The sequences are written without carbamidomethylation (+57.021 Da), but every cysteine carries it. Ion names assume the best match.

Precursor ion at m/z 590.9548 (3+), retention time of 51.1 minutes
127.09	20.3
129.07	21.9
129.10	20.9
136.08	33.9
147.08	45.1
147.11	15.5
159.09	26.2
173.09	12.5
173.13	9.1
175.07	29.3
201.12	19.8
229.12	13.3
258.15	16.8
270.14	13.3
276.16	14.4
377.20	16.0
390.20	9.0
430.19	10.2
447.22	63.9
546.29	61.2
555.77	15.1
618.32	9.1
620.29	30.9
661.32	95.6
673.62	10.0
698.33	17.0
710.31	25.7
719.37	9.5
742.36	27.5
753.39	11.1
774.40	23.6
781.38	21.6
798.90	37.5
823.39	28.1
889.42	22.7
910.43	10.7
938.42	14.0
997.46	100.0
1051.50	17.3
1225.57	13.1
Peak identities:
147.11,y1 +K
276.16,y2 +E
390.20,y3 +N
447.22,y4 +G
546.29,y5 +V
661.32,y6 +D
774.40,y7 +I
889.42,y8 +D
742.36,y13^2+
798.90,y14^2+ +L
175.07,b2 +SS
618.32,b6
781.38,b7 +Y
997.46,b9 +TD
1225.57,b11 +ID
129.10,y1-18
258.15,y2-18
430.19,y4-17
270.14,b3-18
147.08,a2
753.39,a7
173.13,int SL-28
201.12,int SL
229.12,int DI
136.08,imm(Y)
Top hit: SSLSRSYTDIDVGNEK, 0.99
Modifications: none; Formula: C73H119N21O30; Calculated monoisotopic mass: 1769.8432 Da; Protein's organism: Trichoplusia ni; Neutral mass: 1769.843 Da; Residues the ladder does not order: S4-S6

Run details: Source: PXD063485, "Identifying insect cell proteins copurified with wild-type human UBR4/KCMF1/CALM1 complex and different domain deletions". The sample was obtained from Trichoplusia ni. Sample conditions: strain: High Five cells; material: purified recombinant human UBR4/KCMF1/CALM1 complex with copurified insect proteins; extract: HisTrap affinity and size-exclusion purification. Proteins were digested with trypsin. Setup: Orbitrap Exploris 480, HCD.